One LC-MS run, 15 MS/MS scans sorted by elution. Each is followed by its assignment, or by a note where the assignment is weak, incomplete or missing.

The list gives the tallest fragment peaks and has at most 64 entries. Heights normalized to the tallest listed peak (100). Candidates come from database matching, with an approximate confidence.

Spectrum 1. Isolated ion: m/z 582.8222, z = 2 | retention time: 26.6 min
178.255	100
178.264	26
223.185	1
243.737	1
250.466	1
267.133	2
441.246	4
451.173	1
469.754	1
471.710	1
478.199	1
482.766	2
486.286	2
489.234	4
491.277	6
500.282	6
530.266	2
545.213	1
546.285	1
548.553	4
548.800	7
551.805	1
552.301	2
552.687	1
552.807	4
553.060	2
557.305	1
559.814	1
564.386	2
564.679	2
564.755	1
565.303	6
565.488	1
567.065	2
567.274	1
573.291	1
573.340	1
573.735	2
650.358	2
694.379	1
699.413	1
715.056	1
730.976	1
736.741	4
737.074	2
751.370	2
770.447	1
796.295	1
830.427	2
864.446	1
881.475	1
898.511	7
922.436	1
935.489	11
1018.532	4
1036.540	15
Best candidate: KTAIREAQTF
ID confidence: high, 99%
Annotated peaks: [(267.13, "y2"), (441.25, "b8-NH3²⁺"), (491.28, "b9-H2O²⁺"), (500.28, "b9²⁺"), (699.41, "b6"), (751.37, "y6"), (770.45, "b7"), (864.45, "y7"), (881.48, "b8-NH3"), (898.51, "b8"), (935.49, "y8"), (1018.53, "y9-H2O"), (1036.54, "y9")]

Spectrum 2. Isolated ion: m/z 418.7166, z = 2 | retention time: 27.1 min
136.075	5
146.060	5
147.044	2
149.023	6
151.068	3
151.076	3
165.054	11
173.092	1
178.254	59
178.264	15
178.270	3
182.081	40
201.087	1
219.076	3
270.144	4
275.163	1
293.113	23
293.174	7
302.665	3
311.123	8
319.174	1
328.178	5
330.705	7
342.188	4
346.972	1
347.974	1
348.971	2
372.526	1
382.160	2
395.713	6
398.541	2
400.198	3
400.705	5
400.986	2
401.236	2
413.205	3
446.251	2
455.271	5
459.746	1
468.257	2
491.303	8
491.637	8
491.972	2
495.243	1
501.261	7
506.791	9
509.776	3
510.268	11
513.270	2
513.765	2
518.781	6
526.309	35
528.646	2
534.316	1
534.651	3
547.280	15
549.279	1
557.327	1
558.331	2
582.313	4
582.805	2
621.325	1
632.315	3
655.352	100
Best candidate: GGARLAEY
ID confidence: high, 98%
Annotated peaks: [(136.08, "imm(Y)"), (173.09, "internal AE-CO"), (182.08, "y1"), (201.09, "internal AE"), (293.11, "y2-H2O"), (311.12, "y2"), (319.17, "b7-H2O²⁺"), (328.18, "b7²⁺"), (342.19, "b4"), (382.16, "y3"), (455.27, "b5"), (495.24, "y4"), (526.31, "b6"), (655.35, "b7")]

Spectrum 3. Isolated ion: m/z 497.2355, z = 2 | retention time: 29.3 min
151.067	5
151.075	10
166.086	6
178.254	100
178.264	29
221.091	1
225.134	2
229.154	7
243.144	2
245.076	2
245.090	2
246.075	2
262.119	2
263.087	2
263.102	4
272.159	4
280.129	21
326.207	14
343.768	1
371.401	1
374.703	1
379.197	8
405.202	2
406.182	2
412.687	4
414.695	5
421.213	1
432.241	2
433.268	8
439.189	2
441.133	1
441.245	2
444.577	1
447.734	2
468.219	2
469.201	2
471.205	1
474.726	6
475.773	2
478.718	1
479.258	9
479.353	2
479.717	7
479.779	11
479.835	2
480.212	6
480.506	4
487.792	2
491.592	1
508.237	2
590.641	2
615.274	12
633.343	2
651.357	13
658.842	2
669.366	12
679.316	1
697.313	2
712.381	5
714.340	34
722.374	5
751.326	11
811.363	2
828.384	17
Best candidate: NKDQEVNF
ID confidence: high, 99%
Annotated peaks: [(166.09, "y1"), (225.13, "b2-H2O"), (243.14, "b2"), (262.12, "y2-H2O"), (263.10, "y2-NH3"), (280.13, "y2"), (379.20, "y3"), (406.18, "b7-NH3²⁺"), (414.70, "b7²⁺"), (468.22, "b4-H2O"), (469.20, "b4-NH3"), (508.24, "y4"), (615.27, "b5"), (697.31, "b6-NH3"), (714.34, "b6"), (751.33, "y6"), (811.36, "b7-NH3"), (828.38, "b7")]

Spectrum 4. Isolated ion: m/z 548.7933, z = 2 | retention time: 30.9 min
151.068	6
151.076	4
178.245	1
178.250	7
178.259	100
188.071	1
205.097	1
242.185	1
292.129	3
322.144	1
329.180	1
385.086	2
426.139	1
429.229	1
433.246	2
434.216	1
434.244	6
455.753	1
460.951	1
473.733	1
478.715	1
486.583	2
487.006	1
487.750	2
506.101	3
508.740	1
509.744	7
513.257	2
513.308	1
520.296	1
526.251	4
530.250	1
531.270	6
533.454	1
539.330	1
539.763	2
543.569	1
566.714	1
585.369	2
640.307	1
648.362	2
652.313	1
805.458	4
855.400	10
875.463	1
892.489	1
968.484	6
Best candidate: KLSQKGYSW
ID confidence: fairly high, 90%
Annotated peaks: [(205.10, "y1"), (242.19, "b2"), (292.13, "y2"), (585.37, "b5"), (640.31, "y5"), (805.46, "b7"), (855.40, "y7"), (875.46, "b8-NH3"), (892.49, "b8"), (968.48, "y8")]

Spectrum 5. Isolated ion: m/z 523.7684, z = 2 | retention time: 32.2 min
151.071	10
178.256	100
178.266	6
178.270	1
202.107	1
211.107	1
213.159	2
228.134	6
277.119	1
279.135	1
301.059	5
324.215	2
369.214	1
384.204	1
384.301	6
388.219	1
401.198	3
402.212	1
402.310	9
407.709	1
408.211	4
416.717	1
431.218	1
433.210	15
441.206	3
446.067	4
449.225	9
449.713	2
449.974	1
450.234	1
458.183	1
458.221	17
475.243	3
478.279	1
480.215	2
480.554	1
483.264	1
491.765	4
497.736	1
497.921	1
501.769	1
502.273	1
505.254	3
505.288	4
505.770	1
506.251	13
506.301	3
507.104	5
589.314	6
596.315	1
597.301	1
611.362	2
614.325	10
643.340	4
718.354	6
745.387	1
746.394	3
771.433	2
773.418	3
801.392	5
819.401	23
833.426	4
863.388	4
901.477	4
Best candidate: INTERPGM[+15.9949]L
ID confidence: high, 99%
Annotated peaks: [(211.11, "b2-NH3"), (228.13, "b2"), (279.14, "y2"), (369.21, "y4-CH4SO"), (401.20, "y7-H2O²⁺"), (433.21, "y4"), (458.22, "b4"), (589.31, "y5"), (596.32, "b5-H2O"), (597.30, "b5-NH3"), (614.33, "b5"), (718.35, "y6"), (801.39, "y7-H2O"), (819.40, "y7")]

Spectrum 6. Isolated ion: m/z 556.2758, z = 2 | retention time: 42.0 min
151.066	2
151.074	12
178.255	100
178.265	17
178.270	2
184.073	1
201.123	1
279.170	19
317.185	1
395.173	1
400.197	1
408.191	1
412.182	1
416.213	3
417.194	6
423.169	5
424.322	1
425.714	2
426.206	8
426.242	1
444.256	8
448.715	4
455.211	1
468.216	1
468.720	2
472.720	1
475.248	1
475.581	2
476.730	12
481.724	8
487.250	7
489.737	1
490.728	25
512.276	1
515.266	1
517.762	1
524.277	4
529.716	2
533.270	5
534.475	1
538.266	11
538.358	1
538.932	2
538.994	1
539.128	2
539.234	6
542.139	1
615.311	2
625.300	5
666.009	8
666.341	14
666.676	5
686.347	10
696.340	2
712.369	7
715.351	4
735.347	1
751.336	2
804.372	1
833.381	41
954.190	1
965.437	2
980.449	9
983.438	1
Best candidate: KGTEAAGAM[+15.9949]FL
ID confidence: high, 99%
Annotated peaks: [(279.17, "y2"), (408.19, "b9-H2O²⁺"), (416.21, "b4"), (417.19, "b9²⁺"), (423.17, "internal GAM[+15.9949]F"), (426.21, "y3"), (481.72, "b10-H2O²⁺"), (487.25, "b5"), (490.73, "b10²⁺"), (524.28, "parent-CH4SO²⁺"), (615.31, "b7"), (625.30, "y6"), (686.35, "b8"), (696.34, "y7"), (833.38, "b9"), (965.44, "y10-H2O"), (980.45, "b10")]

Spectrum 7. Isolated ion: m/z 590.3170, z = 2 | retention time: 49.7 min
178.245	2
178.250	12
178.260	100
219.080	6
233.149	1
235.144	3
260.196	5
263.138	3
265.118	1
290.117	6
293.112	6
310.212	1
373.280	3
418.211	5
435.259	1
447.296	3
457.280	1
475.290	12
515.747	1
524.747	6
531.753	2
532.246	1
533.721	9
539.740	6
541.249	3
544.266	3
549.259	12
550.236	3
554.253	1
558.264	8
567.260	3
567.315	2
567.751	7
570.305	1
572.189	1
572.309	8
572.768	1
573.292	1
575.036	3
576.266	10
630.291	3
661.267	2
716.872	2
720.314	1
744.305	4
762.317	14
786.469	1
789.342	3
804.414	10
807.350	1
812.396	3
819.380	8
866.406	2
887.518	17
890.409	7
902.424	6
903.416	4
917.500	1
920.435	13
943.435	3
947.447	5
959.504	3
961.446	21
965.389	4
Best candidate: YETQEGVIKL
ID confidence: fairly high, 90%
Annotated peaks: [(260.20, "y2"), (265.12, "a2"), (293.11, "b2"), (373.28, "y3"), (435.26, "y8-H2O²⁺"), (786.47, "y7"), (789.34, "b7-H2O"), (807.35, "b7"), (887.52, "y8"), (902.42, "b8-H2O"), (920.44, "b8")]

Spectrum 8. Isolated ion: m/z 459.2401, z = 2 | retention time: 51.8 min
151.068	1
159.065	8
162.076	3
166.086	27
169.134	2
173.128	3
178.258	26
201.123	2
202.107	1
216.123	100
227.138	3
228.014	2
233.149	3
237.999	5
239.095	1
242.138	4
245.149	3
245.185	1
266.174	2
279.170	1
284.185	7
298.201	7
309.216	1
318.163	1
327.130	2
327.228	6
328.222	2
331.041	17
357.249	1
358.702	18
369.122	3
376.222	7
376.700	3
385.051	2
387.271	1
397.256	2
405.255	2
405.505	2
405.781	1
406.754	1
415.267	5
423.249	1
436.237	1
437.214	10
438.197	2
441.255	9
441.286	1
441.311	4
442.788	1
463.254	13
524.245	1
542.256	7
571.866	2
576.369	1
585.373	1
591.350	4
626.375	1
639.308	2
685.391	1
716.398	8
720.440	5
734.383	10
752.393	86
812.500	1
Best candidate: [-17.0265]-QNTKSPLF
ID confidence: high, 99%
Annotated peaks: [(166.09, "y1"), (279.17, "y2"), (327.13, "b3"), (376.22, "y3"), (376.70, "b7²⁺"), (437.21, "b4-H2O"), (438.20, "b4-NH3"), (463.25, "y4"), (524.25, "b5-H2O"), (542.26, "b5"), (591.35, "y5"), (639.31, "b6"), (734.38, "b7-H2O"), (752.39, "b7")]

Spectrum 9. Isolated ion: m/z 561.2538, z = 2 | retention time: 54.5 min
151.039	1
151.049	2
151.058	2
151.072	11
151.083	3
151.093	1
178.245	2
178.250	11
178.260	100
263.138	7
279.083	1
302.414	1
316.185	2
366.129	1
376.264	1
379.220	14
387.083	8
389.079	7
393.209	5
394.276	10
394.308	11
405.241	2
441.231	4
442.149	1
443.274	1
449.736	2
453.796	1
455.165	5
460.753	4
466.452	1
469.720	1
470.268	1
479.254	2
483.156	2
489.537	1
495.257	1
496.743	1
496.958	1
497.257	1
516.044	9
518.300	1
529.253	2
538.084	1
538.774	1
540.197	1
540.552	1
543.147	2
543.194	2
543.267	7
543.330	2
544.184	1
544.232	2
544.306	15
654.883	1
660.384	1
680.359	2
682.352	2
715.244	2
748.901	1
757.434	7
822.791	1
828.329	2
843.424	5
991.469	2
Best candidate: M[+15.9949]MYSGELKF
ID confidence: medium, 65%
Other contenders: MM[+15.9949]YSGELKF (very low, 25%)
The peaks do not settle the modification site.
Annotated peaks for the leading candidate: [(279.08, "b2"), (442.15, "b3"), (518.30, "y4-H2O"), (529.25, "parent-CH4SO²⁺"), (680.36, "y6"), (715.24, "b6"), (828.33, "b7"), (843.42, "y7")]

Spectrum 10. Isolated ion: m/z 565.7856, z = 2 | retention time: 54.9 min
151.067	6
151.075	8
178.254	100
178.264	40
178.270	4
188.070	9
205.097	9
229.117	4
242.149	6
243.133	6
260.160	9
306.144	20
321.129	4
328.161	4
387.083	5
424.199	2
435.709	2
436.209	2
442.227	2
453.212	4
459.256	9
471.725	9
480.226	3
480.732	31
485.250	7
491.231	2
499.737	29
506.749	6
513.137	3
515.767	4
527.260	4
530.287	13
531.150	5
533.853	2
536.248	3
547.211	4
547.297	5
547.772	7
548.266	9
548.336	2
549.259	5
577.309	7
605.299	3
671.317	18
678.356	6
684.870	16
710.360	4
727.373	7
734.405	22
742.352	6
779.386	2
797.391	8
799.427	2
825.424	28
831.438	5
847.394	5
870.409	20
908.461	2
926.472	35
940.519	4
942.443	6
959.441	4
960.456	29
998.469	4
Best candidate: AVYSRTFTW
ID confidence: high, 99%
Annotated peaks: [(205.10, "y1"), (306.14, "y2"), (453.21, "y3"), (471.73, "y7-H2O²⁺"), (480.73, "y7²⁺"), (536.25, "y4-H2O"), (577.31, "b5"), (678.36, "b6"), (710.36, "y5"), (779.39, "y6-H2O"), (797.39, "y6"), (825.42, "b7"), (908.46, "b8-H2O"), (926.47, "b8"), (942.44, "y7-H2O"), (960.46, "y7")]

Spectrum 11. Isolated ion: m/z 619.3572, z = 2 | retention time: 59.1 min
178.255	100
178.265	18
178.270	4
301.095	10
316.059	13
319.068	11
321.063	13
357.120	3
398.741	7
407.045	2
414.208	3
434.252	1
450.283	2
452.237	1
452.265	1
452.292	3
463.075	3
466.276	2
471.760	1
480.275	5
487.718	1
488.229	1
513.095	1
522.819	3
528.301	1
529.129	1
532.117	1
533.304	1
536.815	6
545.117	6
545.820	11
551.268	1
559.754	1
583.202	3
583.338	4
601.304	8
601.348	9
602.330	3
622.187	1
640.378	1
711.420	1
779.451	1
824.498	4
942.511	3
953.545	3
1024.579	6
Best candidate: GRAEIIRYIF
ID confidence: fairly high, 90%
Annotated peaks: [(398.74, "b7²⁺"), (414.21, "b4"), (471.76, "b8-NH3²⁺"), (480.28, "b8²⁺"), (528.30, "b9-NH3²⁺"), (536.82, "b9²⁺"), (640.38, "b6"), (711.42, "y5"), (779.45, "b7-NH3"), (824.50, "y6"), (942.51, "b8-NH3"), (953.55, "y7"), (1024.58, "y8")]

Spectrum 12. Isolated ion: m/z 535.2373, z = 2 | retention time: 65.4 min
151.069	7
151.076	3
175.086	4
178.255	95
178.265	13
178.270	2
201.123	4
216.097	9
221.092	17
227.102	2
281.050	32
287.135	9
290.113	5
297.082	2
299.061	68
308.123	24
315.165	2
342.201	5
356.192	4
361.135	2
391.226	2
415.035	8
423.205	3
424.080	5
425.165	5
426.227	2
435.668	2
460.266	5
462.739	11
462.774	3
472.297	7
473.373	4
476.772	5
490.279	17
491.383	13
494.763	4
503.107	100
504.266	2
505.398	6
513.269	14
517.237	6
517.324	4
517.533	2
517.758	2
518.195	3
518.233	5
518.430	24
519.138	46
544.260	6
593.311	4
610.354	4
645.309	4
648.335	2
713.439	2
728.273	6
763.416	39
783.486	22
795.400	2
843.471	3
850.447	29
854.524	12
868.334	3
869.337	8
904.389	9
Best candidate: DIISDTSGDF
ID confidence: fairly high, 90%
Annotated peaks: [(201.12, "a2"), (342.20, "b3"), (425.17, "y4"), (544.26, "b5"), (645.31, "b6"), (728.27, "y7"), (904.39, "b9")]

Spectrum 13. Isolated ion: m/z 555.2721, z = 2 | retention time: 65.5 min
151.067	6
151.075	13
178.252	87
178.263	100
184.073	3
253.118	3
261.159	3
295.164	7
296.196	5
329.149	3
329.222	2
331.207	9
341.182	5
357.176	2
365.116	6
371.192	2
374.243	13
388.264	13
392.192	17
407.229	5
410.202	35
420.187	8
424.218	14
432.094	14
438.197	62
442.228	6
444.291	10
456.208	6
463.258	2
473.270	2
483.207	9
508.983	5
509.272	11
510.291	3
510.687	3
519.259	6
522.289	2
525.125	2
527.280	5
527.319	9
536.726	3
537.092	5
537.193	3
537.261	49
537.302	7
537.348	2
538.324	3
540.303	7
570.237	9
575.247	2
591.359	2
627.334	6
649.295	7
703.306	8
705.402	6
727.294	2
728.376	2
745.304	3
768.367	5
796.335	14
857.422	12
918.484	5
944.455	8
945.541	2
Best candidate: LSLPESTESF
ID confidence: fairly high, 90%
Annotated peaks: [(253.12, "y2"), (296.20, "b3-H2O"), (483.21, "y4"), (522.29, "b5-H2O"), (540.30, "b5"), (570.24, "y5"), (627.33, "b6"), (728.38, "b7"), (796.34, "y7"), (857.42, "b8"), (944.46, "b9")]

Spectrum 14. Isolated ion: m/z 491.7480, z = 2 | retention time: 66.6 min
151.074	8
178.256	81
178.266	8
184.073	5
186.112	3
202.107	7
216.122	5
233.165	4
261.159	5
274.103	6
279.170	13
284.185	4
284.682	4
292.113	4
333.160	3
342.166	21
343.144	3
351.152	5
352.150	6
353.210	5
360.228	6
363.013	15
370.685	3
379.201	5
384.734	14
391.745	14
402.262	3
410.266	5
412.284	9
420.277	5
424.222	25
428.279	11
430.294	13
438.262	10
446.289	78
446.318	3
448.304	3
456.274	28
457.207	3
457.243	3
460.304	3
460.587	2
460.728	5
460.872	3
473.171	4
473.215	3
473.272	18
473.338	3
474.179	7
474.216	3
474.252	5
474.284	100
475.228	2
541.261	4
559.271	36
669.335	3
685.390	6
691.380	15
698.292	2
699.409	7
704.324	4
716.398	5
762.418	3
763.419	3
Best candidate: FLYPGLADS
ID confidence: high, 99%
Annotated peaks: [(233.17, "a2"), (261.16, "b2"), (274.10, "y3-H2O"), (292.11, "y3"), (424.22, "b3"), (541.26, "y6-H2O"), (559.27, "y6"), (691.38, "b6"), (704.32, "y7-H2O"), (762.42, "b7")]

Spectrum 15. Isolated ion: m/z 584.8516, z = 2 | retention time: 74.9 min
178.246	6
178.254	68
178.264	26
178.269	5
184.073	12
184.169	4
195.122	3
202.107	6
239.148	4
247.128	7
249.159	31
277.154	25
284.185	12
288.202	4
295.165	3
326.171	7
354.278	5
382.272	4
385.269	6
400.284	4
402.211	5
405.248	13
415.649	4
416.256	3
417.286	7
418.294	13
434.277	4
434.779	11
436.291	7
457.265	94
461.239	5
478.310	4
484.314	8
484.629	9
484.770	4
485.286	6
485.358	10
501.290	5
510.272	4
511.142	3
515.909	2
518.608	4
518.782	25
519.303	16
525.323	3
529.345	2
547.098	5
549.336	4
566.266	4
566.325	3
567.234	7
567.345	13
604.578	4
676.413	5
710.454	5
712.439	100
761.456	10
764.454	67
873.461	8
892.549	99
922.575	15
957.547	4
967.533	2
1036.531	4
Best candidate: YLKPPIPLDL
ID confidence: high, 99%
Annotated peaks: [(247.13, "y2"), (249.16, "a2"), (277.15, "b2"), (326.17, "internal PLD"), (405.25, "b3"), (436.29, "internal LKPP"), (457.27, "y4"), (519.30, "b9²⁺"), (712.44, "b6"), (764.45, "y7"), (892.55, "y8"), (922.58, "b8")]

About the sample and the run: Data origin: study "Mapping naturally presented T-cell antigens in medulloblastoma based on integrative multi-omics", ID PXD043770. Biological source: Homo sapiens. No protease digestion was performed before the peptides were measured. Instrument: Orbitrap Fusion Lumos, CID.